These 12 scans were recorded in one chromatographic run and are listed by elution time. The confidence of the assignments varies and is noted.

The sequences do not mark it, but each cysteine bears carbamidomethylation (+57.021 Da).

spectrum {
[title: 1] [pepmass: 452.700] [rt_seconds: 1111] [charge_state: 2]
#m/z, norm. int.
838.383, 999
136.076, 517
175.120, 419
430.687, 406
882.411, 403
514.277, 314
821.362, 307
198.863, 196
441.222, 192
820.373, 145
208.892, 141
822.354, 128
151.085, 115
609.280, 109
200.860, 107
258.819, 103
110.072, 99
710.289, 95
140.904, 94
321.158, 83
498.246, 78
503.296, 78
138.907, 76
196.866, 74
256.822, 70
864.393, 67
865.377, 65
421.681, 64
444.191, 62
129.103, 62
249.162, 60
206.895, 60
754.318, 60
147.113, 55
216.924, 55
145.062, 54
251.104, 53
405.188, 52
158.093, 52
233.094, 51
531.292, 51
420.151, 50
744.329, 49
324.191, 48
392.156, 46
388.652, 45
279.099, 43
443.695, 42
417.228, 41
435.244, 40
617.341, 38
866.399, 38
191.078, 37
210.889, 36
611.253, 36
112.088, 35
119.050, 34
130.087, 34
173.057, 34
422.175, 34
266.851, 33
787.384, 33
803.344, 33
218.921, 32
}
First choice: YDQGM[Oxidation]FK (low, 45%) / something else (low, 55%)
Assignments: y1-H2O (129.103), y1-NH3 (130.087), imm Y (136.076), y1 (147.113), a2 (251.104), b2 (279.099), y3 (441.222), prec-H2O 2+ (443.695), prec-NH3 2+ (444.191), y4 (498.246), y5-NH3 (609.280)

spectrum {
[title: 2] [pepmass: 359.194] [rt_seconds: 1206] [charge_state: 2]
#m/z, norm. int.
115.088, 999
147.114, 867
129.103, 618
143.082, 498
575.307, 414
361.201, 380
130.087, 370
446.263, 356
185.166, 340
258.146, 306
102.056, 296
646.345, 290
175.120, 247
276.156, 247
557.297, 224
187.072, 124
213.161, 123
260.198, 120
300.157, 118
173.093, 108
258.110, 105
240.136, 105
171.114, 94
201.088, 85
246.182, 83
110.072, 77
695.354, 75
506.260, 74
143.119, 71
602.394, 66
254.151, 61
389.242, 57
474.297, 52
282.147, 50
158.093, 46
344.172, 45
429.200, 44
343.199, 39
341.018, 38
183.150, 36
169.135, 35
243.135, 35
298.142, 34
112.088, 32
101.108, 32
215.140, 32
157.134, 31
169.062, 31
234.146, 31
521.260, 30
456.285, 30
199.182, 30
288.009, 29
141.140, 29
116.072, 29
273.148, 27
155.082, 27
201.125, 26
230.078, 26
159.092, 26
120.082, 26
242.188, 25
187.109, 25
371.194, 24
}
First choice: AAEGLEK (very high, 98%)
Assignments: imm K (101.108), imm E (102.056), a2 (115.088), y1-H2O (129.103), y1-NH3 (130.087), b2 (143.082), GL-CO internal (143.119), y1 (147.114), EG-H2O internal (169.062), GL internal (171.114), AE-CO internal (173.093), EG internal (187.072), AE internal (201.088), LE-CO internal (215.140), LE internal (243.135), AEG internal (258.110), y2-H2O (258.146), y2 (276.156), EGL-H2O internal (282.147), EGL internal (300.157), AEGL internal (371.194), y3 (389.242), EGLE internal (429.200), y4 (446.263), y5-H2O (557.297), y5 (575.307), y6 (646.345)

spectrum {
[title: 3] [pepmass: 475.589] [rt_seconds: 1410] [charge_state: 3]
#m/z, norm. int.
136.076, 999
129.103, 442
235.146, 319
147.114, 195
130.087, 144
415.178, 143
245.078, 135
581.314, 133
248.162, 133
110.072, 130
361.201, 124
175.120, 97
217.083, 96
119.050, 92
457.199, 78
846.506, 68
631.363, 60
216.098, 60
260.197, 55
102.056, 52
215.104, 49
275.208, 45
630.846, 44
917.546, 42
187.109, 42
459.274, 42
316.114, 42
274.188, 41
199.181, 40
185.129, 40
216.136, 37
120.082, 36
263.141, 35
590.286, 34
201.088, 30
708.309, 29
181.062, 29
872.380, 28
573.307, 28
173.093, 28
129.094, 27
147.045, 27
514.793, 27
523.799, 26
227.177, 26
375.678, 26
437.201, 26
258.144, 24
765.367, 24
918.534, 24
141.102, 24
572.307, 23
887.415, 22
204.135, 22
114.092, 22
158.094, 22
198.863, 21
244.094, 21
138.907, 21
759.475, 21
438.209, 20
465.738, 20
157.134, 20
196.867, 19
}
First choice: no reliable match

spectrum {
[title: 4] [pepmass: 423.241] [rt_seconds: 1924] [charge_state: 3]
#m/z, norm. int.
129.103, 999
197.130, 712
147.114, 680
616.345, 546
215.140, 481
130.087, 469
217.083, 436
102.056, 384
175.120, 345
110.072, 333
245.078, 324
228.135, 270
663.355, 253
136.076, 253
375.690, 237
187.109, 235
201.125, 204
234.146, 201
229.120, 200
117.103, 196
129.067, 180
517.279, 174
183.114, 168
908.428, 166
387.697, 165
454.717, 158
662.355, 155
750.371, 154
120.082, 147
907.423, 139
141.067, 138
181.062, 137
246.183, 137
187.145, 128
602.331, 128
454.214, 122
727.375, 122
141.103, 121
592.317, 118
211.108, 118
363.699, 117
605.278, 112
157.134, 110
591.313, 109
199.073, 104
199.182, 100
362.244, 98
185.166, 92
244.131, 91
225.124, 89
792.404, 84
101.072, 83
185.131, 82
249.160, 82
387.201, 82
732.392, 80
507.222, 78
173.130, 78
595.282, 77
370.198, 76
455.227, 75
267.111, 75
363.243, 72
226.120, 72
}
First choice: KEHELANSLVK (low, 45%) / something else (low, 55%)
Assignments: imm E (102.056), imm H (110.072), y1-H2O (129.103), y1-NH3 (130.087), y1 (147.114), y4-NH3 2+ (215.140), y2 (246.183), b8 2+ (455.227), b4-NH3 (507.222)

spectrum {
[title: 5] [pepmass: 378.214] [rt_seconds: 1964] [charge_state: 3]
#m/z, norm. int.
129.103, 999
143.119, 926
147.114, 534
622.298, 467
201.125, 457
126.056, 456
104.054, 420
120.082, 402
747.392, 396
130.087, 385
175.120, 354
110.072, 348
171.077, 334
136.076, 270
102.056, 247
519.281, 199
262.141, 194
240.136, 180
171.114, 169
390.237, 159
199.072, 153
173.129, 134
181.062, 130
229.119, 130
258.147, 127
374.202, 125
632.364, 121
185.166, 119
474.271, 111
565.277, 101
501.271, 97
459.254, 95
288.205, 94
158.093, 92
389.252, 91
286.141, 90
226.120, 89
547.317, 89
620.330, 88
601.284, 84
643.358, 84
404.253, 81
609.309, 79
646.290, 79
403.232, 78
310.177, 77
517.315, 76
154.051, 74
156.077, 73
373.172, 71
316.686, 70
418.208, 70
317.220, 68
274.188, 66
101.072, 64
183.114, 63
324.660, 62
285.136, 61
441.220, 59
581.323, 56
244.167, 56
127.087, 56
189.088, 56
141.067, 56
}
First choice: GILTTQDKEK (moderate, 65%) / something else (very low, 35%)
Assignments: imm Q (101.072), imm E (102.056), y1-H2O (129.103), y1-NH3 (130.087), a2 (143.119), y1 (147.114), b2 (171.114), y2-H2O (258.147), DKE internal (373.172), y3 (404.253), y4-H2O (501.271), y4 (519.281)

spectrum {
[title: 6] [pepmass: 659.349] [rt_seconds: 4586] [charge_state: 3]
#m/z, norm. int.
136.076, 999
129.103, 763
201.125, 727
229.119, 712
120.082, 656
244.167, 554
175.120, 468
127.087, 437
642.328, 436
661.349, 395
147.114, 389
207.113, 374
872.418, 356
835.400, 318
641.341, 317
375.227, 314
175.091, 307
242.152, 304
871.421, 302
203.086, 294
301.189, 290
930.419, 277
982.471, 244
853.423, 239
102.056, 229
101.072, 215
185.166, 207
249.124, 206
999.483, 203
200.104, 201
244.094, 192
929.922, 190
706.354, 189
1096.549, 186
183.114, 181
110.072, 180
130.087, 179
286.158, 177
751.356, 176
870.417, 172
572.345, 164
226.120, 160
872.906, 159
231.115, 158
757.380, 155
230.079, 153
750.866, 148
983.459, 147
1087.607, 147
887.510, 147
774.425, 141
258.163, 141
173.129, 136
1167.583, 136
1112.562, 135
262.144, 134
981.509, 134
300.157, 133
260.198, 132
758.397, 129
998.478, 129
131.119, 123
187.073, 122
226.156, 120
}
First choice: AQIDQNANQRVVEYLSK (very low, 30%) / something else (moderate, 70%)
Assignments: imm Q (101.072), imm E (102.056), y1-H2O (129.103), y1-NH3 (130.087), imm Y (136.076), y1 (147.114), b2 (200.104), b9 (983.459)
Probably co-isolated: IDNEGEFADKFNYQGPK, charge 3, m/z 657.98; its peaks: b2 (229.119), y2 (244.167), y3 (301.189), y6 (706.354), y7 (853.423), y8 (981.509), y9 (1096.549), y10 (1167.583)

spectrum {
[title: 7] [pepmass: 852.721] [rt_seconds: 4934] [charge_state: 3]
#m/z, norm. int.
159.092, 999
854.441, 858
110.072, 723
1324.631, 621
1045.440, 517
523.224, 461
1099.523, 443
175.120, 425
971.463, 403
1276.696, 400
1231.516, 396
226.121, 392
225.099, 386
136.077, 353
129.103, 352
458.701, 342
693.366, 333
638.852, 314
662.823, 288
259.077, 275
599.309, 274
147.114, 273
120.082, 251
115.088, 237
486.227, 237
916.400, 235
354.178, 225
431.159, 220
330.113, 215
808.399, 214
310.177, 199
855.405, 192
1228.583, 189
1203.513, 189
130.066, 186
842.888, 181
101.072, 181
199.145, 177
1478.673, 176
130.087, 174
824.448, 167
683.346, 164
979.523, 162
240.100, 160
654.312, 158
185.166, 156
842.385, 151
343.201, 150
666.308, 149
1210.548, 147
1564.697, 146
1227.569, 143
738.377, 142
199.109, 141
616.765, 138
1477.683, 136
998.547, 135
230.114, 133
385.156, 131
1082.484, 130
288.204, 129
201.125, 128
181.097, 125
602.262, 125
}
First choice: unidentified

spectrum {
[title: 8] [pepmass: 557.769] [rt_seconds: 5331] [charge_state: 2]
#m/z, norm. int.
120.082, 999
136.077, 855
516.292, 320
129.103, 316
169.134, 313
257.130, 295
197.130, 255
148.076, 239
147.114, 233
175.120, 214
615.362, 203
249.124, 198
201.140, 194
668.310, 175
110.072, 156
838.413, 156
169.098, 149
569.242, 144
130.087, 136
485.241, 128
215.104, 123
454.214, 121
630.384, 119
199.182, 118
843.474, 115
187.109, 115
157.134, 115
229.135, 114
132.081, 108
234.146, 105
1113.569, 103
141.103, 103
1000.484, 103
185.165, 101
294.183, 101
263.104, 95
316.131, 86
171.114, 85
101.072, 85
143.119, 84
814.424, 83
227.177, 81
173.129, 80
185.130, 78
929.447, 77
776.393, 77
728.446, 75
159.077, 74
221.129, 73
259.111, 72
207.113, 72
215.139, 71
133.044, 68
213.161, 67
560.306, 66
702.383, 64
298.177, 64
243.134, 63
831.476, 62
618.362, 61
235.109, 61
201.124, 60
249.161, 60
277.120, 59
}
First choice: unidentified

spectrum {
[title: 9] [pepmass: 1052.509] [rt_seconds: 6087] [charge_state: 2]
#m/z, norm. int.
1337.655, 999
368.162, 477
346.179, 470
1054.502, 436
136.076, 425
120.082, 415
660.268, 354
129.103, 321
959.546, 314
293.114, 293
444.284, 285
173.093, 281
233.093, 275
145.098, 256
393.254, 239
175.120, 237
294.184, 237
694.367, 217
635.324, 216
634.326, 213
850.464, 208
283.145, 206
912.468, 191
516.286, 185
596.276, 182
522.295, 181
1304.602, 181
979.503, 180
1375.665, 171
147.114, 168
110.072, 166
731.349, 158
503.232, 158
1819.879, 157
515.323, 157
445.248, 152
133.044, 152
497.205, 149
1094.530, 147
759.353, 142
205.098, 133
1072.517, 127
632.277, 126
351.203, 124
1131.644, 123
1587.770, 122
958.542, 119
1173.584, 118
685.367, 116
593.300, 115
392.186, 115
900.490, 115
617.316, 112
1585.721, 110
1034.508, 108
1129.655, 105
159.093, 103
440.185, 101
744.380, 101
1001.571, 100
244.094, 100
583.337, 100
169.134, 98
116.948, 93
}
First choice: no reliable match

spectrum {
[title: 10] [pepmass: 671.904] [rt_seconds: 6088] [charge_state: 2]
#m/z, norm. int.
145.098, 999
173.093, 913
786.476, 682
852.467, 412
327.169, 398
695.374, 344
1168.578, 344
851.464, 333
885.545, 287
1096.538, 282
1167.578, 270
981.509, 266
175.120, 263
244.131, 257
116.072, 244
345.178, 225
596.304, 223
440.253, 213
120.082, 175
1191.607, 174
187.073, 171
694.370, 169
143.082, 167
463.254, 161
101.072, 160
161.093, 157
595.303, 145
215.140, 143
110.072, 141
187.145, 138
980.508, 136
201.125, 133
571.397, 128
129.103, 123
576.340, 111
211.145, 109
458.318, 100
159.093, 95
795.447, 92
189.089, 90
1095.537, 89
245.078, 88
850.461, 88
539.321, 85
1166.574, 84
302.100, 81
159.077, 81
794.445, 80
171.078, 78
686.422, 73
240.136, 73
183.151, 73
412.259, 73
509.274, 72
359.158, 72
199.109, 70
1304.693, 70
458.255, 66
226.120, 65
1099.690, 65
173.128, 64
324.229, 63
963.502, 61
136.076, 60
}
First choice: no peptide assigned

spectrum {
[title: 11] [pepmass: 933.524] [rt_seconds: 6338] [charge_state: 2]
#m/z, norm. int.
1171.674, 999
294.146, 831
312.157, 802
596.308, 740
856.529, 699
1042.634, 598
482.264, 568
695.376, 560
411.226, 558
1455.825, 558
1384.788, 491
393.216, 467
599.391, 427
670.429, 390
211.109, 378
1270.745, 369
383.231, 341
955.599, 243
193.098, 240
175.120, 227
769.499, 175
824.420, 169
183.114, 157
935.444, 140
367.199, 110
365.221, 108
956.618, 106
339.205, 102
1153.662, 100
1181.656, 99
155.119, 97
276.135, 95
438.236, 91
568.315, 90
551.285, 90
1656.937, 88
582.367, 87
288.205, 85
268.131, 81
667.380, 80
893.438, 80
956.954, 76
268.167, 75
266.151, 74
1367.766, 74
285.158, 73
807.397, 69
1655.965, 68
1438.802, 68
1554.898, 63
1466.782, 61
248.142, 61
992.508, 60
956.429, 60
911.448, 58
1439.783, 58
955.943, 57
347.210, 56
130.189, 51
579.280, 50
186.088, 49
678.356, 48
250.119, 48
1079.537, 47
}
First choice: unknown

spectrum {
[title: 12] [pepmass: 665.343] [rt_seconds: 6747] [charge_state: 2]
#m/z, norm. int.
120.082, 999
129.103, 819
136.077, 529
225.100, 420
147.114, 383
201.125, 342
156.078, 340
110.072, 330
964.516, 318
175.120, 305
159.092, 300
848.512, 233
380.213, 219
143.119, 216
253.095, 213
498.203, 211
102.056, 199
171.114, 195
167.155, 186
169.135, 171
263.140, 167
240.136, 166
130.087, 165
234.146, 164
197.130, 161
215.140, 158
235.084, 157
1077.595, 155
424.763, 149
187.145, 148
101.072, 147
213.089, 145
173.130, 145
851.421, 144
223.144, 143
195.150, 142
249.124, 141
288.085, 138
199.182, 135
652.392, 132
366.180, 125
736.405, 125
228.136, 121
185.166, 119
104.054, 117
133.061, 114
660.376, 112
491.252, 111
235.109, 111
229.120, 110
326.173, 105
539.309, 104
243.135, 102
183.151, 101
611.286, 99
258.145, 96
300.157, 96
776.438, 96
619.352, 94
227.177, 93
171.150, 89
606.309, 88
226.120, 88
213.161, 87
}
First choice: no peptide assigned

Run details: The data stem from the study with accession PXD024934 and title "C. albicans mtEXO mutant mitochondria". Origin (species): Candida albicans. Conditions of this sample: material: isolated mitochondria; extract: FASP trypsin digest. Peptides were generated by digestion with trypsin. Instrument used: LTQ Orbitrap Elite. Fragmentation used: HCD.